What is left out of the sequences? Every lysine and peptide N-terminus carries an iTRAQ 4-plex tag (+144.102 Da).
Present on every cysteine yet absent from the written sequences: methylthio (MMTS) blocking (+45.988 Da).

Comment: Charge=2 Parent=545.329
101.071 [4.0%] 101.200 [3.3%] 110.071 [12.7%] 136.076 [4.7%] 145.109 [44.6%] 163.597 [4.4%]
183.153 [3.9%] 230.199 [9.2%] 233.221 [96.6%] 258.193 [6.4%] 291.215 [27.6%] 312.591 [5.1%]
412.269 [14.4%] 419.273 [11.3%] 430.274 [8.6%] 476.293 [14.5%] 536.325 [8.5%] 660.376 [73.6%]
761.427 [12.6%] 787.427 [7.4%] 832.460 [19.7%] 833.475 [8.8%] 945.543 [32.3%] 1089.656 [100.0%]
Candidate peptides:
* IATPSGQK 99%
PTMs: only the fixed ones | Formula: C42[13C]6H84N12[15N]2O14 | Calculated monoisotopic mass: 1088.6433 Da | Backbone bonds with an ion: 6 of 7 | Measured neutral mass: 1088.643 Da | Order not fixed by the main ion series: P4-S5
Peak annotations:
101.071 [4.0%](immonium Q) 101.200 [3.3%](?) 110.071 [12.7%](?) 136.076 [4.7%](?) 145.109 [44.6%](cleaved tag) 163.597 [4.4%](?)
183.153 [3.9%](?) 230.199 [9.2%](a1+) 233.221 [96.6%](?) 258.193 [6.4%](b1+) 291.215 [27.6%](y1+) 312.591 [5.1%](?)
412.269 [14.4%](b3-H2O+) 419.273 [11.3%](y2+) 430.274 [8.6%](b3+) 476.293 [14.5%](y3+) 536.325 [8.5%](parent-H2O++) 660.376 [73.6%](y5+)
761.427 [12.6%](y6+) 787.427 [7.4%](?) 832.460 [19.7%](y7+) 833.475 [8.8%](?) 945.543 [32.3%](?) 1089.656 [100.0%](?)

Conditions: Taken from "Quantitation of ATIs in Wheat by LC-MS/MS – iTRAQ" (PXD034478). Species in the dataset: Triticum aestivum and Triticum turgidum subsp. durum. Flour extracted with 50% 1-propanol/Tris/DTT (total extractable protein), acetone precipitation, trypsin digestion, iTRAQ 4-plex labelling, high-pH RP fractionation into 12 fractions, nanoLC on PepMap C18 with Q Exactive HF DDA. Experimental condition: material: wholemeal flour (grain); extract: total extractable protein (50% 1-propanol, Tris-HCl, DTT), tryptic peptides; itraq mix: control cultivar (114, 116) and ATI-silenced line (115, 117). Proteolysis was carried out with trypsin. Instrument = Q Exactive HF.